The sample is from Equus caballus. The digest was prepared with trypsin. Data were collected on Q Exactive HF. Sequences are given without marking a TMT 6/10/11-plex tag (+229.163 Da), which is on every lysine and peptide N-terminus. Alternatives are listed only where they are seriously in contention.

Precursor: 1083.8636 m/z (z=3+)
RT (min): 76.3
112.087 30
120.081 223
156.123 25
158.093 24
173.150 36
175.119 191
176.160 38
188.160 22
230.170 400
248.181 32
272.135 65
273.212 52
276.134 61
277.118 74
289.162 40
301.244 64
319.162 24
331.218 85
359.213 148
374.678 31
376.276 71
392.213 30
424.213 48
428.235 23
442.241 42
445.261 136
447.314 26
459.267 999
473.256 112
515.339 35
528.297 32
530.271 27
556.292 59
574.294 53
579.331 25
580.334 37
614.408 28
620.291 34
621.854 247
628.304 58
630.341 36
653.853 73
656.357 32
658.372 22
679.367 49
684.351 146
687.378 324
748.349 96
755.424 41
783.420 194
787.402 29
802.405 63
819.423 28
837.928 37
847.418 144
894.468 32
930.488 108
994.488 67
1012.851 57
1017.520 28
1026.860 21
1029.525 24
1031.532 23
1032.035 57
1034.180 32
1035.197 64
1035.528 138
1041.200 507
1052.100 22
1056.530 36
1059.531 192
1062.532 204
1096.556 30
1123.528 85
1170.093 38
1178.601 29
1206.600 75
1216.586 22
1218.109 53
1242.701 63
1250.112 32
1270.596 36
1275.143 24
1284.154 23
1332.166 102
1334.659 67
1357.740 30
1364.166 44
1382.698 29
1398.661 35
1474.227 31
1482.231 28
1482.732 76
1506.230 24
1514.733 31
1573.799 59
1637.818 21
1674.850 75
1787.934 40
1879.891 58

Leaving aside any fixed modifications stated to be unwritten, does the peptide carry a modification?
Yes. Reportable: oxidation on M3 and oxidation on M15.

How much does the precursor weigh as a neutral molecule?
The m/z less the proton mass (1.00728), all multiplied by 3, is 3248.569 Da.

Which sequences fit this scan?
ENM[Oxidation]QVFEFQLTSEDM[Oxidation]KDLDGLNR (0.99)

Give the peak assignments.
459.267 y4; 230.170 intact tag; 687.378 y6; 621.854 y9-CH4SO^2+; 120.081 imm(F); 1062.532 precursor-CH4SO^3+; 783.420 b5-CH4SO; 1059.531 b7-CH4SO; 175.119 y1; 359.213 b1; 684.351 b4-CH4SO; 847.418 b5; 445.261 a2; 473.256 b2; 930.488 b6-CH4SO; 748.349 b4; 1123.528 b7; 331.218 a1; 1206.600 b8-CH4SO; 1674.850 y13-CH4SO; 277.118 int(FE); 653.853 y9^2+; 1334.659 b9-CH4SO; 994.488 b6; 272.135 y2-NH3; 1242.701 y9-CH4SO; 802.405 y7; 276.134 int(FQ); 1573.799 y12-CH4SO; 556.292 b3-CH4SO; 1879.891 b14-CH4SO; 574.294 y5; 442.241 y4-NH3; 1787.934 y14-CH4SO; 289.162 y2; 580.334 y8^2+; 1270.596 b8; 1398.661 b9; 620.291 b3; 112.087 imm(R-NH3); 819.423 a5; 158.093 y1-NH3